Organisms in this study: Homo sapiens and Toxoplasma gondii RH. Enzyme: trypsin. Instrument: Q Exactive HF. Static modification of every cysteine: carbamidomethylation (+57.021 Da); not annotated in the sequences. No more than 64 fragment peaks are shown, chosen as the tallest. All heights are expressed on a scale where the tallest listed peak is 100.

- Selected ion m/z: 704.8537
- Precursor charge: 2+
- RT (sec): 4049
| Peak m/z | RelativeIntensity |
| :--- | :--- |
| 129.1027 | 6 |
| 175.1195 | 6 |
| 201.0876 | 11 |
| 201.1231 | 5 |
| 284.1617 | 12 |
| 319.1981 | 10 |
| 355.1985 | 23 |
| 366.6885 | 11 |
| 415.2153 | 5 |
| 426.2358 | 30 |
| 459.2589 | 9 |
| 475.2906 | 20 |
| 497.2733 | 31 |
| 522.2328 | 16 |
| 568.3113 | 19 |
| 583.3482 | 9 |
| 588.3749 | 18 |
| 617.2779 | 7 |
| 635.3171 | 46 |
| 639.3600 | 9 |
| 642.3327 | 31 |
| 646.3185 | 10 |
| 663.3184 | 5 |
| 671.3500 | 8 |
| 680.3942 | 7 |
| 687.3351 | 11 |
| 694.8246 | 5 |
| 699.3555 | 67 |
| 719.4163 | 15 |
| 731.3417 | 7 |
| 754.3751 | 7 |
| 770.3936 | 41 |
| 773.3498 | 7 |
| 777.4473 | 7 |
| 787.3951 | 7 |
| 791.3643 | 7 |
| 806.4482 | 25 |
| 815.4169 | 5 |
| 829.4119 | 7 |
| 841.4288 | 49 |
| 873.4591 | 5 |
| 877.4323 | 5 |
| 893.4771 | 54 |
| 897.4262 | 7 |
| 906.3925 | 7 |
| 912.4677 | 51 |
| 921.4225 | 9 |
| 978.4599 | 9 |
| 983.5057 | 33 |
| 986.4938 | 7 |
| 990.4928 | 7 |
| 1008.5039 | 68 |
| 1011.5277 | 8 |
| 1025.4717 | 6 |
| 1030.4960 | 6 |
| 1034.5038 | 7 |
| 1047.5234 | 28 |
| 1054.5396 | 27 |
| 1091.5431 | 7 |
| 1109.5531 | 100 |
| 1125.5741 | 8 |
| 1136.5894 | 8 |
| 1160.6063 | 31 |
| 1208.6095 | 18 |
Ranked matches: {"EAVTDSSMLGVTAK": "99%"}
Elemental formula: C58H101N15O23S; Mass error: +0.9 ppm; Matched intensity: 32%; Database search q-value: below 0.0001; Order not shown by the fragments: E1-A2, G10-V11, T12-K14
Fragment assignments: y_1-H2O+ 129.10, b_2+ 201.09, y_2-NH3+ 201.12, y_3+ 319.20, y_5+ 475.29, y_6+ 588.37, y_7+ 719.42, y_8+ 806.45, y_9+ 893.48, y_10-H2O+ 990.49, y_10+ 1008.50, y_11-H2O+ 1091.54, y_11+ 1109.55, y_12+ 1208.61